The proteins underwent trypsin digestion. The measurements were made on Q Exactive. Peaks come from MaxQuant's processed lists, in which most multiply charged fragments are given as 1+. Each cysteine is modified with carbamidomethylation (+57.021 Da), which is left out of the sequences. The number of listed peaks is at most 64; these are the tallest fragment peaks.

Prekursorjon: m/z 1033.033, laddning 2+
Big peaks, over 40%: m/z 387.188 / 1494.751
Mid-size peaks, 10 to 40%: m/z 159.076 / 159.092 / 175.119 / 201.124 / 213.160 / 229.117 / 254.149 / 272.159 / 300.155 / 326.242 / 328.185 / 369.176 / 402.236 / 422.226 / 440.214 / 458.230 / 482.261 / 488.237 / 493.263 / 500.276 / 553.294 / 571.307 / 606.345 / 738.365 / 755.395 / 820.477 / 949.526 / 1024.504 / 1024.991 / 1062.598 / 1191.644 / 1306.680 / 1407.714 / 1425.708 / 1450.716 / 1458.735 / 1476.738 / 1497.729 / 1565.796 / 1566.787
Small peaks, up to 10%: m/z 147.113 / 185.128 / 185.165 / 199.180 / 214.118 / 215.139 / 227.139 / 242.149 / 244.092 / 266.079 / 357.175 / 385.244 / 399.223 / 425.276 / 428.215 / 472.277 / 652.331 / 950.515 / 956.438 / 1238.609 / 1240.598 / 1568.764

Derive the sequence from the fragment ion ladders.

The neutral mass of the precursor (m/z 1033.033, 2+) is 2064.051 Da.

y series, C-terminal residue first, counted from water plus a proton (19.018):
y1 147.113: +128.095 = K
y? 422.226: +275.113 = perhaps F + Q, or K + M(+15.99), or M(+15.99) + Q (order unknown)
y? 493.263: +71.037 = A
y? 606.345: +113.082 = L/I
y? 820.477: +214.132 = perhaps L/I + T (order unknown)
y? 949.526: +129.049 = E
y? 1062.598: +113.072 = L/I
y? 1191.644: +129.046 = E
y? 1306.680: +115.036 = D
y? 1407.714: +101.034 = T
y? 1494.751: +87.037 = S
y? 1565.796: +71.045 = A
MH+ - last y ion: 499.26 = a gap that this step does not resolve

b series (read from the N-terminus; start 1.007, a proton):
b2 159.076: +158.069 = perhaps A + S, or G + T (order unknown)
b3 272.159: +113.083 = L/I
b4 387.188: +115.029 = D
b5 500.276: +113.088 = L/I
b6 571.307: +71.031 = A

Result: <158.069>LDLASTDELE<214.132>LA<275.113>K, incomplete where a mass is shown. Mass does not tell L from I, so L stands for either.

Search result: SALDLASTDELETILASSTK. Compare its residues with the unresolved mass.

SA accounts for the 158.069 gap (calc. 158.069).
TI accounts for the 214.132 gap (calc. 214.132).
SST accounts for the 275.113 gap (calc. 275.112).
Its calculated mass is 2064.047 Da, and the precursor gives 2064.051.

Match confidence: high, 99%
Peak identities: 147.113 -> y1, 159.076 -> b2, 185.128 -> internal-AL, 201.124 -> internal-LD-CO, 215.139 -> internal-TI, 229.117 -> internal-LD, 254.149 -> b3-H2O, 272.159 -> b3, 300.155 -> internal-ALD, 369.176 -> b4-H2O, 385.244 -> internal-ILAS, 387.188 -> b4, 422.226 -> y4, 472.277 -> a5, 482.261 -> b5-H2O, 493.263 -> y5, 500.276 -> b5, 553.294 -> b6-H2O, 571.307 -> b6, 606.345 -> y6, 820.477 -> y8, 949.526 -> y9, 1024.504 -> prec-NH3++, 1062.598 -> y10, 1191.644 -> y11, 1306.680 -> y12, 1407.714 -> y13, 1476.738 -> y14-H2O, 1494.751 -> y14, 1565.796 -> y15, 1566.787 -> y15 isotope